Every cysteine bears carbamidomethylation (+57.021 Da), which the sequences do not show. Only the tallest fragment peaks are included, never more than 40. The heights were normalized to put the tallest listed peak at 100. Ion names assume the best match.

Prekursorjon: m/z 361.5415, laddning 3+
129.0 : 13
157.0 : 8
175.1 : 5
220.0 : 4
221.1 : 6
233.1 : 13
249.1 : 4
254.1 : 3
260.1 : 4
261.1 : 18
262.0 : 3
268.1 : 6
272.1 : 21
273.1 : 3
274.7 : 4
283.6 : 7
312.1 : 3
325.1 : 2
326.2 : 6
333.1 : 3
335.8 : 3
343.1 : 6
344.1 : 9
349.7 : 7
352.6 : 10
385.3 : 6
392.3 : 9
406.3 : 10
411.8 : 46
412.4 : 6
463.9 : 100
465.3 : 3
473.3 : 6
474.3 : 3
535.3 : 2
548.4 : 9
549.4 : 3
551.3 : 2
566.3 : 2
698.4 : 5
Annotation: 175.1 is y1 +R, 272.1 is y2 +P, 385.3 is y3 +I, 548.4 is y4 +Y, 463.9 is y8++, 157.0 is b2 +GV, 535.3 is b6, 268.1 is b6++, 698.4 is b7 +Y, 349.7 is b7++, 406.3 is b8++ +I, 254.1 is y2-H2O, 129.0 is a2, 549.4 is y4 isotope
Call: GVAHVAYIPR (secure)
Theoretical neutral mass: 1081.6033 Da
Error: -0.5 ppm
Explained intensity: 52%
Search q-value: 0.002
Species: Thermaerobacillus caldiproteolyticus
Neutral mass: 1081.603 Da
Specificity: one end was not made by the enzyme
Order not fixed by the main ion series: G1-V2, A3-A6

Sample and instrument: Sample from Thermaerobacillus caldiproteolyticus. The proteins had been digested by trypsin. Run on LTQ Orbitrap Elite, fragmented with CID. Fragment tolerance: 0.5 m/z.